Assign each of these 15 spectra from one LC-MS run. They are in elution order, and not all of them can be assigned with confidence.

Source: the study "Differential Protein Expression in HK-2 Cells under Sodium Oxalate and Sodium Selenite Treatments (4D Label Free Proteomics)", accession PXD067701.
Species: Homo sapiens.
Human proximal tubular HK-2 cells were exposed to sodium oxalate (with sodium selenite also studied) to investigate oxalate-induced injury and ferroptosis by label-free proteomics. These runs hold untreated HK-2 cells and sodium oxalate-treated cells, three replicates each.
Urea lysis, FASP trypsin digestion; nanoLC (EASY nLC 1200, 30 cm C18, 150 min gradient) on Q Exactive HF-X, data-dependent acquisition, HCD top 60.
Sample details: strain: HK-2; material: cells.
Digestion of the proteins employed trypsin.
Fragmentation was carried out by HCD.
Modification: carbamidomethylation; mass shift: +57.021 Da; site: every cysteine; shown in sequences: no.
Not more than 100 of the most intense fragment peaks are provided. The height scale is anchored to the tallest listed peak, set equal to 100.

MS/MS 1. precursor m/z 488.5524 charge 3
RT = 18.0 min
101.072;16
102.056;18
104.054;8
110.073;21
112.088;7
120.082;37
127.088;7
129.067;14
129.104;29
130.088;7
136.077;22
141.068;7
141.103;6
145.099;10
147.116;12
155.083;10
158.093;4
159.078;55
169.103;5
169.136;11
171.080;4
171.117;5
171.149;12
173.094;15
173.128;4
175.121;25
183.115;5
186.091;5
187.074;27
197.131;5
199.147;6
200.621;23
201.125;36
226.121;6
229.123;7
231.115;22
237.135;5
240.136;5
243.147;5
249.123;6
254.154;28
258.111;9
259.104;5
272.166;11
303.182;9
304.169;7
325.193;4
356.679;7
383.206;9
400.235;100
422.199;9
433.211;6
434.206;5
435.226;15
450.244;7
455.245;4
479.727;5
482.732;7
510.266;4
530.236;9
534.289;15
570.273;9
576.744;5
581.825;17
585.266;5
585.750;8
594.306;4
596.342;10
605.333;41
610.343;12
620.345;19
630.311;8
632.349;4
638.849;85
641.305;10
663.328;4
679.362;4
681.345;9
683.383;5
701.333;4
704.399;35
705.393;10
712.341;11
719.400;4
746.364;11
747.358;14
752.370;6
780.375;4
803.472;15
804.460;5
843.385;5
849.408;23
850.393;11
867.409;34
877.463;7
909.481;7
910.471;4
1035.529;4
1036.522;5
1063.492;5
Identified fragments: {"175.12": "y1", "304.17": "y2", "433.21": "y3", "570.27": "y4", "641.31": "y5", "712.34": "y6", "356.68": "y6^2", "843.39": "y7", "422.20": "y7^2", "530.24": "y9^2", "158.09": "y1-NH3", "585.27": "y10-H2O^2", "585.75": "y10-NH3^2", "259.10": "b2-H2O", "102.06": "a1", "249.12": "a2", "101.07": "imm. Q", "104.05": "imm. M", "110.07": "imm. H", "112.09": "imm. R-NH3", "120.08": "imm. F"}
Interpretation: EFQTDMAAHEER
Conf.: very likely, 85%
Next best: n/a

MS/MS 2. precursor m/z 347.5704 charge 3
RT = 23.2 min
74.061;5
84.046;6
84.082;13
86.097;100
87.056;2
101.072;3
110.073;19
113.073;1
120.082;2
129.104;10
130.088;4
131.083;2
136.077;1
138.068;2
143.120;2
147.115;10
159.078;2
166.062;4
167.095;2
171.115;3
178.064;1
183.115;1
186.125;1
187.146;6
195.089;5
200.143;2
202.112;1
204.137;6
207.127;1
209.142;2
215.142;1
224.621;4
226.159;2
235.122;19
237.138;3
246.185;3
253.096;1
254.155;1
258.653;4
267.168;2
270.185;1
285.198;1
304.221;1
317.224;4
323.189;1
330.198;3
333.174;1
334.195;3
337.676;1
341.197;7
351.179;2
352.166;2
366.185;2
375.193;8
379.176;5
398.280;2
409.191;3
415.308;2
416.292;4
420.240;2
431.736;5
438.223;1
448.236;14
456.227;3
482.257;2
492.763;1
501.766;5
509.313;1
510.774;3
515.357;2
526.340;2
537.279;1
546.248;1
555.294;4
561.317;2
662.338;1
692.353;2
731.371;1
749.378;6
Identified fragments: {"147.12": "y1", "74.06": "y1^2", "246.19": "y2", "317.22": "y3", "416.29": "y4", "515.36": "y5", "285.20": "b3", "398.28": "b4", "526.34": "b5", "129.10": "y1-H2O", "130.09": "y1-NH3", "509.31": "b5-NH3", "270.19": "internal VGL", "84.05": "imm. Q-NH3", "84.08": "imm. K-NH3", "86.10": "imm. L/I", "101.07": "imm. Q"}
Interpretation: KVGLQVVAVK
Conf.: very likely, 85%
Next best: n/a

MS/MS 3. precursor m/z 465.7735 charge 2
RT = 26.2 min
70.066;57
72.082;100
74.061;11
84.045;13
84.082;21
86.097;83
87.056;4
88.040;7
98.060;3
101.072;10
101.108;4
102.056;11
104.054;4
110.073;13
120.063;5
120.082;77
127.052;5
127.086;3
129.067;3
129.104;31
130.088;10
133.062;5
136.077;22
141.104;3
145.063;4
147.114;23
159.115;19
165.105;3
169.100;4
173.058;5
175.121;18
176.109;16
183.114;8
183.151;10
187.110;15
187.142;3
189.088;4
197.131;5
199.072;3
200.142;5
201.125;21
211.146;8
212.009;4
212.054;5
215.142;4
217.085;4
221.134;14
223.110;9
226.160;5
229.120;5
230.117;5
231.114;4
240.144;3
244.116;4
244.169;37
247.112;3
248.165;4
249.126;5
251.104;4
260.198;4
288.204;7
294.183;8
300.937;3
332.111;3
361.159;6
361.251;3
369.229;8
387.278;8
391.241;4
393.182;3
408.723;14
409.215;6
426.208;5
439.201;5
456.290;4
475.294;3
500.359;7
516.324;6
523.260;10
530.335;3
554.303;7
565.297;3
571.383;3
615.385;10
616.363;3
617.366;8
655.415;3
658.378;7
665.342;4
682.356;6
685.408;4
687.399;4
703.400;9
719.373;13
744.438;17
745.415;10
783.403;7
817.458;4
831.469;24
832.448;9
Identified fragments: {"175.12": "y1", "288.20": "y2", "387.28": "y3", "500.36": "y4", "615.39": "y5", "744.44": "y6", "831.47": "y7", "187.11": "b2", "169.10": "b2-H2O", "159.12": "a2", "332.11": "internal SED", "72.08": "imm. V", "84.05": "imm. E-H2O", "86.10": "imm. L/I", "88.04": "imm. D", "102.06": "imm. E"}
Interpretation: VSEDLVIR
Conf.: very likely, 95%
Next best: n/a

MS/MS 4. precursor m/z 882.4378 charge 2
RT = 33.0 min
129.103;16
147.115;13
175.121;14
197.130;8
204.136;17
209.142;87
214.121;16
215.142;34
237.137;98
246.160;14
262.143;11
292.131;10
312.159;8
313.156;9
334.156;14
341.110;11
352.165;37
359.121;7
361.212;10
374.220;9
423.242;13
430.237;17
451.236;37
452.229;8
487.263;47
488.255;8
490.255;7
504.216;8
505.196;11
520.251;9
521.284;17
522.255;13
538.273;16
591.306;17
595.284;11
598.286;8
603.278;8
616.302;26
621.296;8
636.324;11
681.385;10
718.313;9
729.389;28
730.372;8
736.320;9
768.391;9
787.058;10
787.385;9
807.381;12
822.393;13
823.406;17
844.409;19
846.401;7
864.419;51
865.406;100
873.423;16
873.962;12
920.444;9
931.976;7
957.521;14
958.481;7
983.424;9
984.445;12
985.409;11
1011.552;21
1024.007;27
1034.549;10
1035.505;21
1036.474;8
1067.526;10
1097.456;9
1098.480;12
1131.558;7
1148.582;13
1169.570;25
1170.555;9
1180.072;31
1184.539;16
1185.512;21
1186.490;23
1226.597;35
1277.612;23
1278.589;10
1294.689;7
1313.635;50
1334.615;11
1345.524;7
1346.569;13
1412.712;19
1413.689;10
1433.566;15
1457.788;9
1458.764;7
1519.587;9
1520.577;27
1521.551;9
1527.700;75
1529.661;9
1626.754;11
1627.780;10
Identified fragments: {"147.12": "y1", "204.14": "y2", "430.24": "y4", "487.26": "y5", "616.30": "y6", "729.39": "y7", "844.41": "y8", "1169.57": "y11", "1226.60": "y12", "1313.64": "y13", "1412.71": "y14", "1527.70": "y15", "1626.75": "y16", "237.14": "b2", "352.17": "b3", "451.24": "b4", "538.27": "b5", "595.28": "b6", "807.38": "b8", "920.44": "b9", "1148.58": "b11", "1277.61": "b12", "1334.62": "b13", "129.10": "y1-H2O", "598.29": "y6-H2O", "334.16": "b3-H2O", "520.25": "b5-H2O", "1413.69": "b14-H2O", "209.14": "a2", "423.24": "a4", "873.42": "p-H2O^2"}
Interpretation: HVDVSGPDIDIEGPEGK
Conf.: near certain, 99%
Next best: n/a

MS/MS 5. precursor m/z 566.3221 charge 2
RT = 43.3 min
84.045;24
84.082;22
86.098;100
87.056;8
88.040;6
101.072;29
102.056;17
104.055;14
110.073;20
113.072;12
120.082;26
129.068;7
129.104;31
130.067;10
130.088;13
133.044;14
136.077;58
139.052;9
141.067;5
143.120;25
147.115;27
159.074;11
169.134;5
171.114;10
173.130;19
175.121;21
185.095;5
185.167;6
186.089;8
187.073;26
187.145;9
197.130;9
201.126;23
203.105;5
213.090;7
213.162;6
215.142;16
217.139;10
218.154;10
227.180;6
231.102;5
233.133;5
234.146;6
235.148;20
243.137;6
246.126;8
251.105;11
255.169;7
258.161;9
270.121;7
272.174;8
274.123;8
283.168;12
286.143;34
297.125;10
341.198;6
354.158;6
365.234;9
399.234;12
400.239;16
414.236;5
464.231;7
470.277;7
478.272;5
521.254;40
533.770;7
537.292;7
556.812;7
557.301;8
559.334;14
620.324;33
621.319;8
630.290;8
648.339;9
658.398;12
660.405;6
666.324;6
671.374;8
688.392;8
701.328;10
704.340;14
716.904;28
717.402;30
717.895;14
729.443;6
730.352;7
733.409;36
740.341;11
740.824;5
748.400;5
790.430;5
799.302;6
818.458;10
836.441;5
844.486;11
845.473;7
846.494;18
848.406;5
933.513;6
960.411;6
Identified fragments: {"175.12": "y1", "464.23": "y4", "521.25": "y5", "620.32": "y6", "733.41": "y7", "846.49": "y8", "187.07": "b2", "286.14": "b3", "258.16": "y2-H2O", "84.05": "imm. E-H2O", "86.10": "imm. L/I", "102.06": "imm. E", "104.06": "imm. M"}
Interpretation: GEVILVGGMTR
Conf.: near certain, 99%
Next best: n/a

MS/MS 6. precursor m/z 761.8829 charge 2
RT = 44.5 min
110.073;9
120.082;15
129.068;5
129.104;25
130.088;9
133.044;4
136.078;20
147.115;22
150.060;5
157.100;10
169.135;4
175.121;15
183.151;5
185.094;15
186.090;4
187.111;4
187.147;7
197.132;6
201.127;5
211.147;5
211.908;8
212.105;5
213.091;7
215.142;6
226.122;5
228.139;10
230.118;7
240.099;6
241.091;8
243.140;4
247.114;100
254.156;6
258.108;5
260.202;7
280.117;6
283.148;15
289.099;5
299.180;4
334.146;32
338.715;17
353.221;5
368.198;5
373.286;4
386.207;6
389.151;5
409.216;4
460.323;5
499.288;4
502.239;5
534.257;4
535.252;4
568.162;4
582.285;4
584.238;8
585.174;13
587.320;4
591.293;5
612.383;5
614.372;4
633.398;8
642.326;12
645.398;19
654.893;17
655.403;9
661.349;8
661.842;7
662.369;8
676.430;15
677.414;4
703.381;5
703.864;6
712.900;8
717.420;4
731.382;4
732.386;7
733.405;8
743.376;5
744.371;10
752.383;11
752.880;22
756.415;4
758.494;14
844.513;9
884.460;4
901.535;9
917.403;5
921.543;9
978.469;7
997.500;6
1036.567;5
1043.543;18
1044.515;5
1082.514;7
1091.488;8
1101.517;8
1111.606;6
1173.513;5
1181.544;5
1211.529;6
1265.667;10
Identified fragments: {"147.12": "y1", "260.20": "y2", "373.29": "y3", "460.32": "y4", "645.40": "y6", "758.49": "y7", "921.54": "y8", "1036.57": "y9", "1265.67": "y11", "258.11": "b2", "129.10": "y1-H2O", "130.09": "y1-NH3", "240.10": "b2-H2O", "585.17": "b5-NH3", "230.12": "a2", "752.88": "p-H2O^2", "136.08": "imm. Y"}
Interpretation: QEDNDYINASLIK
Conf.: very likely, 90%
Next best: n/a

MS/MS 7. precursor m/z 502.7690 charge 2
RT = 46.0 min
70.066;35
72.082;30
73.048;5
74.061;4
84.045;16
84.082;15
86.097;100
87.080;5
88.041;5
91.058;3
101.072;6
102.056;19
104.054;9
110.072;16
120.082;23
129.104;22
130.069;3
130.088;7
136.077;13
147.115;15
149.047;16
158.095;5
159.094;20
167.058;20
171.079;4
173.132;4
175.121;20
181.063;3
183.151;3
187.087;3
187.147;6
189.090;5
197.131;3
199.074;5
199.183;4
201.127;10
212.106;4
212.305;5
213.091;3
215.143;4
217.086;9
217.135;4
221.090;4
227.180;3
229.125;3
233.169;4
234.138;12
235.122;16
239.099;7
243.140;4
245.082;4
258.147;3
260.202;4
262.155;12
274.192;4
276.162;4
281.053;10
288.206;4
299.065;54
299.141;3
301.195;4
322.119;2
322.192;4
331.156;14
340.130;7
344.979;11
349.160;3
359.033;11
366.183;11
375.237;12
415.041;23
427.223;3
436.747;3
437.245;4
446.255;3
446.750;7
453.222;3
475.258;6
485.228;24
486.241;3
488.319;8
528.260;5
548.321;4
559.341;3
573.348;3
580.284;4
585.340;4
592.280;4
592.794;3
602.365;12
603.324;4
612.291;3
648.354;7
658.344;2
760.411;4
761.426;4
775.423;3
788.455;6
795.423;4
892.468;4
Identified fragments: {"175.12": "y1", "262.16": "y2", "375.24": "y3", "488.32": "y4", "602.37": "y5", "788.46": "y6", "217.09": "b2", "158.10": "y1-NH3", "585.34": "y5-NH3", "199.07": "b2-H2O", "612.29": "b5-H2O", "102.06": "a1", "189.09": "a2", "84.05": "imm. E-H2O", "86.10": "imm. L/I", "159.09": "imm. W"}
Interpretation: ESWNLLSR
Conf.: very likely, 90%
Next best: n/a

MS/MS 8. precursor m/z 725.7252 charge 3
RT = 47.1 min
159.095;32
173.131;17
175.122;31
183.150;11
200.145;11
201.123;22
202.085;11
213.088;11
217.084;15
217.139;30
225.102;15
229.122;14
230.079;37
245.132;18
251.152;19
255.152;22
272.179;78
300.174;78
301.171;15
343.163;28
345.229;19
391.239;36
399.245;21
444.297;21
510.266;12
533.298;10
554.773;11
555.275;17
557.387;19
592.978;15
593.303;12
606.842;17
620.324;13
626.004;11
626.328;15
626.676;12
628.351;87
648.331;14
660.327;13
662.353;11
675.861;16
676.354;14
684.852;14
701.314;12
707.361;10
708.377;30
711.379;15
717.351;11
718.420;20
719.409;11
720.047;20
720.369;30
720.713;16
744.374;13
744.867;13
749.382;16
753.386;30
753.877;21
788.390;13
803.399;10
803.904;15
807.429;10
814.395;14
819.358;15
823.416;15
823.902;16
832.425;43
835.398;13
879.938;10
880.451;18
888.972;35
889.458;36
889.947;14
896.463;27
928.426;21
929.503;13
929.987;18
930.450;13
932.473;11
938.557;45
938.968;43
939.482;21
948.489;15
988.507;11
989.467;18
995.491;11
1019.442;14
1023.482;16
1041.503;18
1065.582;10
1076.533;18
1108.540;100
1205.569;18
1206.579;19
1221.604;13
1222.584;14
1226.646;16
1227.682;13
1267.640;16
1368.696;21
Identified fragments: {"175.12": "y1", "345.23": "y3", "444.30": "y4", "557.39": "y5", "1065.58": "y9", "533.30": "y9^2", "1267.64": "y11", "1368.70": "y12", "684.85": "y12^2", "753.39": "y13^2", "803.90": "y14^2", "832.43": "y15^2", "888.97": "y16^2", "592.98": "y16^3", "626.00": "y17^3", "300.17": "b2", "399.25": "b3", "675.86": "y12-H2O^2", "744.37": "y13-H2O^2", "744.87": "y13-NH3^2", "823.42": "y15-H2O^2", "823.90": "y15-NH3^2", "879.94": "y16-H2O^2", "880.45": "y16-NH3^2", "929.50": "y17-H2O^2", "929.99": "y17-NH3^2", "1221.60": "b11-H2O", "272.18": "a2", "720.05": "p-NH3^3", "159.10": "imm. W"}
Interpretation: WLVLGTHTSDEQNHLVVAR
Conf.: near certain, 99%
Next best: n/a

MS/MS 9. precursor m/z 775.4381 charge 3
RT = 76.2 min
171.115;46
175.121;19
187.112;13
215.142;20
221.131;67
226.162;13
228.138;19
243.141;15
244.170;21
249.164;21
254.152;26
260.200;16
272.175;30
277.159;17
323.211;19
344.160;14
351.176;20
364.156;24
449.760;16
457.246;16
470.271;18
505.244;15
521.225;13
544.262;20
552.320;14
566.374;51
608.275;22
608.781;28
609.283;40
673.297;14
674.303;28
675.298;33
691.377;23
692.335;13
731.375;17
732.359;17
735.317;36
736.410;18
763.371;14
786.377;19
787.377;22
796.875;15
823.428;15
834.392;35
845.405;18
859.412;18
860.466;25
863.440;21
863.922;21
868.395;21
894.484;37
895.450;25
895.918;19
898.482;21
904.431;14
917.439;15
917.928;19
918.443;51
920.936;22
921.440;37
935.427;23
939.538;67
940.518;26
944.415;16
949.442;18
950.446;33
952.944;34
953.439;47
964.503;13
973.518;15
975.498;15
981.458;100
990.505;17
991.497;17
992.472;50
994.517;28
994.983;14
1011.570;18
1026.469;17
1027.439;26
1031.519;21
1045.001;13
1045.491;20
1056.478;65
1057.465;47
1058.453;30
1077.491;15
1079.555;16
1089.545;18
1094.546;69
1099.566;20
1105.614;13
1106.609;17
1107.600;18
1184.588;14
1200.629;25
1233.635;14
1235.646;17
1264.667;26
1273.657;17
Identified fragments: {"244.17": "y2", "566.37": "y5", "939.54": "y8", "470.27": "y8^2", "1099.57": "y9", "1200.63": "y10", "898.48": "b8", "449.76": "b8^2", "1011.57": "b9", "254.15": "b2-NH3"}
Interpretation: K[Carbamyl]VEDAKIAILTCPFEPPKPK
Conf.: long shot, 25%
Next best: n/a

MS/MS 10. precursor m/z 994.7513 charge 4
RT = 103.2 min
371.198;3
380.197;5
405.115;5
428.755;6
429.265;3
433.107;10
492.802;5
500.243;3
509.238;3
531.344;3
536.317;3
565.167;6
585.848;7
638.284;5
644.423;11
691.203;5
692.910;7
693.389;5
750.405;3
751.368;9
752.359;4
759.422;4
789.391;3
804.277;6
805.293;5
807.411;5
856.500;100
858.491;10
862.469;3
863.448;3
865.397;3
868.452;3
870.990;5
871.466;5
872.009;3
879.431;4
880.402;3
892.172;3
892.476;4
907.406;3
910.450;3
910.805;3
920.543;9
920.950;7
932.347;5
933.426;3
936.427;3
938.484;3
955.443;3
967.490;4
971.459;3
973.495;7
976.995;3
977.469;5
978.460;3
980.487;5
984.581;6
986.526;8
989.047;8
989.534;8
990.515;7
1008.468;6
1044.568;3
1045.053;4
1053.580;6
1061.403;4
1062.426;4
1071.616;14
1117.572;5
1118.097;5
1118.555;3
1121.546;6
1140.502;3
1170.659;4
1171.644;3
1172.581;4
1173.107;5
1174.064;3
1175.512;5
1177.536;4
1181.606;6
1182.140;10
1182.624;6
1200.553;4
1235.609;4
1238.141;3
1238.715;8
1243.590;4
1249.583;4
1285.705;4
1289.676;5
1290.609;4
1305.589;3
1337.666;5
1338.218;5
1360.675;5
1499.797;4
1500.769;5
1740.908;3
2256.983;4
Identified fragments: no assignments
Interpretation: unassigned

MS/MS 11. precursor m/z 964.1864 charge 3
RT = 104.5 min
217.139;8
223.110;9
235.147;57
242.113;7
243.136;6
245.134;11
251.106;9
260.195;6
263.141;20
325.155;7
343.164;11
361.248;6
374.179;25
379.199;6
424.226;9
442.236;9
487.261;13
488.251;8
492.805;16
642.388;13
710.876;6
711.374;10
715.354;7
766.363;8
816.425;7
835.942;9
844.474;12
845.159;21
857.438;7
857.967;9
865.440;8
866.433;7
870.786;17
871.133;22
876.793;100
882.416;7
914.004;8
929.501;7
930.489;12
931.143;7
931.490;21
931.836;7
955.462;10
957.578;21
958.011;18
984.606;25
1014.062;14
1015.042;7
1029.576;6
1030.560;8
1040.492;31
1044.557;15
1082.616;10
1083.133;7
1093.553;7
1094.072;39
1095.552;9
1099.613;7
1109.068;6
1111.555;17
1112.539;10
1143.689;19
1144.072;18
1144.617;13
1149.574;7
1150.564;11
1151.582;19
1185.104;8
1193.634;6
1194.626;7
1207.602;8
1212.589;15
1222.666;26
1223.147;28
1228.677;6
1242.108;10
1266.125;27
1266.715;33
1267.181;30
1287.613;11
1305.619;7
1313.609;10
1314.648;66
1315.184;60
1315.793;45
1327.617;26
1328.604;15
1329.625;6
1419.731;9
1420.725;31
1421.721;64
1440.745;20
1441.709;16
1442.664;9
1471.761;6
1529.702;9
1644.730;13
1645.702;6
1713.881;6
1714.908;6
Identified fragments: {"260.20": "y2", "361.25": "y3", "984.61": "y8", "492.81": "y8^2", "1099.61": "y9", "1471.76": "y12", "914.00": "y15^2", "1014.06": "y17^2", "1094.07": "y18^2", "1222.67": "y21^2", "876.79": "y23^3", "263.14": "b2", "1419.73": "b13", "1082.62": "y9-NH3", "235.15": "a2"}
Interpretation: VYPSGTVCLSILEEDKDWRPAITIK
Conf.: very likely, 90%
Next best: n/a

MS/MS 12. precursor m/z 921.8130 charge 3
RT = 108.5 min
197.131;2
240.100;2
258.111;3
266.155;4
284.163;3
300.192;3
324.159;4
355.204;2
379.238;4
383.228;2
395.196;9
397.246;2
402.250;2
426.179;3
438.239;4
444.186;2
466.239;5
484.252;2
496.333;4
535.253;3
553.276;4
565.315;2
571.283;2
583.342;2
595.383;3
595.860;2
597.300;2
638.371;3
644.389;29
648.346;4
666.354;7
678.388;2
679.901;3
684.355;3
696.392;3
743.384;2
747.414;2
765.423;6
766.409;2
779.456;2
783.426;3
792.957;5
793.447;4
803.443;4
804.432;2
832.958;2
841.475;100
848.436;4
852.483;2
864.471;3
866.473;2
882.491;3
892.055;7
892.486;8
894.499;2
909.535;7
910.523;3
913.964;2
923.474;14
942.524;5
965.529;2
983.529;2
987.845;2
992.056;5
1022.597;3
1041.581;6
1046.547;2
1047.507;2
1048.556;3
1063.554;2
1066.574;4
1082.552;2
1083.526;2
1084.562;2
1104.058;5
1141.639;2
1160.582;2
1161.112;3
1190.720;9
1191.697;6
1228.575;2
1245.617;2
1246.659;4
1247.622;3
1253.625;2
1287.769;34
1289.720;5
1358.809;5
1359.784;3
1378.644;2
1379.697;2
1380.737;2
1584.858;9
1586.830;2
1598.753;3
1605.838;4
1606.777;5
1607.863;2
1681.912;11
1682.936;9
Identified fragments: {"894.50": "y7", "1605.84": "y13", "803.44": "y13^2", "1046.55": "y17^2", "1104.06": "y18^2", "1160.58": "y19^2", "1253.63": "y20^2", "258.11": "b2", "444.19": "b3", "240.10": "b2-H2O", "426.18": "b3-H2O", "1047.51": "b17-H2O^2"}
Interpretation: EQWLN[Deamidated]NMQIPEKLEDLEVIQHR
Conf.: long shot, 30%
Next best: n/a

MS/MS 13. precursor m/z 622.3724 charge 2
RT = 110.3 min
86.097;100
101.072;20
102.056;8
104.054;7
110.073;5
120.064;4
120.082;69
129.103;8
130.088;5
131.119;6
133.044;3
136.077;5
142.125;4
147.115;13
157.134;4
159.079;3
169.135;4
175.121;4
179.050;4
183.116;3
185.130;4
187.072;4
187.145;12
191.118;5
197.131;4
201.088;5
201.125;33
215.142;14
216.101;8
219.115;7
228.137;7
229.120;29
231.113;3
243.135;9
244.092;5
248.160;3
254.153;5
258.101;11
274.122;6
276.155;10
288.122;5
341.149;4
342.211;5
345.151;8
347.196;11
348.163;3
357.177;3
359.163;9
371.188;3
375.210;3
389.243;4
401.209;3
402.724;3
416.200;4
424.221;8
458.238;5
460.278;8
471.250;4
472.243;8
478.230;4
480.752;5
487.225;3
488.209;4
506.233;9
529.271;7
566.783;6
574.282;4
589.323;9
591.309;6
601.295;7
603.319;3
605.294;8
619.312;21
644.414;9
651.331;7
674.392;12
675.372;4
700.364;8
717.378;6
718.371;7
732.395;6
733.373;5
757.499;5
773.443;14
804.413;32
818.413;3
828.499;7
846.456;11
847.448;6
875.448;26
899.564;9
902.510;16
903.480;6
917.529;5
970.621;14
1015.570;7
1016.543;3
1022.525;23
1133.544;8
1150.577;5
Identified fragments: {"175.12": "y1", "389.24": "y3", "644.41": "y6", "757.50": "y7", "899.56": "y9", "970.62": "y10", "274.12": "b2", "416.20": "b4", "487.23": "b5", "86.10": "imm. L/I", "133.04": "imm. C(cam)"}
Interpretation: LCAAALAAILTR
Conf.: toss-up, 55%
Next best: n/a

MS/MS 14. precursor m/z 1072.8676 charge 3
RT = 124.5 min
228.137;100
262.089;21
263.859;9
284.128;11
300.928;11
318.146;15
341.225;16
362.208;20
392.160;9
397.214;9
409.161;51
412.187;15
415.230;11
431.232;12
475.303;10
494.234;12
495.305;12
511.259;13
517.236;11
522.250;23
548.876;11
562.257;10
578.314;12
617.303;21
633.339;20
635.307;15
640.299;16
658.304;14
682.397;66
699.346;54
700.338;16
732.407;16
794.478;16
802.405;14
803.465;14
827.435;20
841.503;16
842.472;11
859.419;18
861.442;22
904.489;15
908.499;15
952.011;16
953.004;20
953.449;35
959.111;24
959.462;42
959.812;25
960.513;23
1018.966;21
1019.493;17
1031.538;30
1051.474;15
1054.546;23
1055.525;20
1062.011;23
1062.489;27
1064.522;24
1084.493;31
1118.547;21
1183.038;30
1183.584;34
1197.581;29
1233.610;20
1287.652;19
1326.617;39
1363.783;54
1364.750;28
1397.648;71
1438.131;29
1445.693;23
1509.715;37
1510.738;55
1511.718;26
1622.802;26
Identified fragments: {"633.34": "y6", "732.41": "y7", "861.44": "y8", "431.23": "y8^2", "960.51": "y9", "859.42": "y16^2", "953.45": "y18^2", "1018.97": "y19^2", "1062.49": "y20^2", "228.14": "b2", "341.23": "b3", "1084.49": "b20-H2O^2"}
Interpretation: LNIPADQVELSMGMSADFQ[Deamidated]HAVEVGSTNVR
Conf.: likely, 75%
Next best: n/a

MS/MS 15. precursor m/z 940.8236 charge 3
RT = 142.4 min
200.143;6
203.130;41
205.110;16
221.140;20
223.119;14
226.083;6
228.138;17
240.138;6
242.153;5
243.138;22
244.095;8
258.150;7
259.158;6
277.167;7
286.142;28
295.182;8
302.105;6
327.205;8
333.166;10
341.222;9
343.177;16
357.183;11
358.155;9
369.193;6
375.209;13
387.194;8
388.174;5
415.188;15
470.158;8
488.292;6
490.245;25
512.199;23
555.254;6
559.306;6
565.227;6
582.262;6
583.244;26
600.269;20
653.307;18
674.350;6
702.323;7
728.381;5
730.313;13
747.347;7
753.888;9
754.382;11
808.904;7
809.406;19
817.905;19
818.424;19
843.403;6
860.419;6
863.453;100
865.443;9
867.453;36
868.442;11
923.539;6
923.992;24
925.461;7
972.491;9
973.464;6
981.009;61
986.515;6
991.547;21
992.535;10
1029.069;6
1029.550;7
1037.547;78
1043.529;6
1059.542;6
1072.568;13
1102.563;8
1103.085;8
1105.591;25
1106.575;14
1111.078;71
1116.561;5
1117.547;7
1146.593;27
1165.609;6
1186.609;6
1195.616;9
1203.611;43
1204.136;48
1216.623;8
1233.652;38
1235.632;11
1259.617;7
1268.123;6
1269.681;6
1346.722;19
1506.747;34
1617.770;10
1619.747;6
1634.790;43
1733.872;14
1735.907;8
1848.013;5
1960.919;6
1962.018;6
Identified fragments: {"343.18": "y3", "490.25": "y4", "653.31": "y5", "863.45": "y7", "991.55": "y8", "1105.59": "y9", "1233.65": "y10", "1346.72": "y11", "1506.75": "y12", "753.89": "y12^2", "1634.79": "y13", "817.91": "y13^2", "1733.87": "y14", "867.45": "y14^2", "923.99": "y15^2", "981.01": "y16^2", "1037.55": "y17^2", "1111.08": "y18^2", "1146.59": "y19^2", "1203.61": "y20^2", "1268.12": "y21^2", "286.14": "b3", "415.19": "b4", "600.27": "b6", "860.42": "b8", "1186.61": "b11", "1216.62": "y10-NH3", "1617.77": "y13-NH3", "808.90": "y13-H2O^2", "809.41": "y13-NH3^2", "972.49": "y16-NH3^2", "1102.56": "y18-NH3^2", "1259.62": "y21-NH3^2", "512.20": "b5-NH3", "582.26": "b6-H2O", "583.24": "b6-NH3", "730.31": "b7-NH3", "843.40": "b8-NH3", "226.08": "internal EN-H2O", "242.15": "internal IQ", "244.10": "internal EN", "327.21": "internal NLV", "341.22": "internal LNL", "488.29": "internal FLNL"}
Interpretation: GDLENAFLNLVQCIQNKPLYFAD[Dehydrated]R
Conf.: very likely, 85%
Next best: n/a